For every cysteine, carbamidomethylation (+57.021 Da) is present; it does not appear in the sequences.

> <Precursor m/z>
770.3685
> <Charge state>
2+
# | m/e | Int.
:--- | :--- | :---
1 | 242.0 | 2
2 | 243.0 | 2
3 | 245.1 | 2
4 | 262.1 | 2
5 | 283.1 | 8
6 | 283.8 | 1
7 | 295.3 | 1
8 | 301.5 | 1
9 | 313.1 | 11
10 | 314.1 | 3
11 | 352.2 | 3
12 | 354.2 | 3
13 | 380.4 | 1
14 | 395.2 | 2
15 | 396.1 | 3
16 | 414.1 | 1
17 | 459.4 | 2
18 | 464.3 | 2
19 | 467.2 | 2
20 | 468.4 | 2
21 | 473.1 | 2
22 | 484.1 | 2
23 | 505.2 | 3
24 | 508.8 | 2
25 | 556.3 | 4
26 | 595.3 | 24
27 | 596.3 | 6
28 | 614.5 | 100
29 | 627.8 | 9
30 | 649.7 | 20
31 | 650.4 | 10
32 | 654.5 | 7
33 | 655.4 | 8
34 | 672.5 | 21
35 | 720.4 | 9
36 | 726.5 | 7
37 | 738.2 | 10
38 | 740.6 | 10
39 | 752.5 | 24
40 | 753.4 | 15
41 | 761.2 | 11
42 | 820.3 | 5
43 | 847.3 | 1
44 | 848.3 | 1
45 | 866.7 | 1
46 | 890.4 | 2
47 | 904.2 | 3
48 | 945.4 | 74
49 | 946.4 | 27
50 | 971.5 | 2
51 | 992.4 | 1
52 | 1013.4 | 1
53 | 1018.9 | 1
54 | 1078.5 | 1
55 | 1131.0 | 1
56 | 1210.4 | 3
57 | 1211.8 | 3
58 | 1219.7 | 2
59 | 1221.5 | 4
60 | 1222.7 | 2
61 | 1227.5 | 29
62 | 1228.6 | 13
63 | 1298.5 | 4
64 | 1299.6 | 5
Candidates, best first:
1) [+26.0157]-SQAPGQPGASQWGSR	highly likely, 85%
2) anything else	less likely, 15%
Modified residues: an acetaldehyde adduct on the N-terminus; Precursor error: -0.1 ppm; Intensity explained: 64%; Bonds covered: 9 of 14; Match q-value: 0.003; Species: Homo sapiens
Peaks accounted for: {"y2": 262.1, "y4": 505.2, "y6": 720.4, "y7++": 396.1, "y9": 945.4, "y9++": 473.1, "y12": 1227.5, "y12++": 614.5, "y13": 1298.5, "y13++": 649.7, "b2": 242.0, "b3": 313.1, "b5": 467.2, "b6": 595.3, "b9": 820.3, "b12": 1221.5, "precursor-H2O++": 761.2, "b6 isotope": 596.3, "y9 isotope": 946.4, "b12 isotope": 1222.7, "y12 isotope": 1228.6}

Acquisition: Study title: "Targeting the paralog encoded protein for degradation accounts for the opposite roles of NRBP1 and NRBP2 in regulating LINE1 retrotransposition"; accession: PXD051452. Taxonomy: Homo sapiens. Experimental condition: strain: MCF-7; material: cells; extract: immunoprecipitate, in-gel trypsin digest. Proteolysis: trypsin. MS2 resolution: low (0.5 m/z tolerance).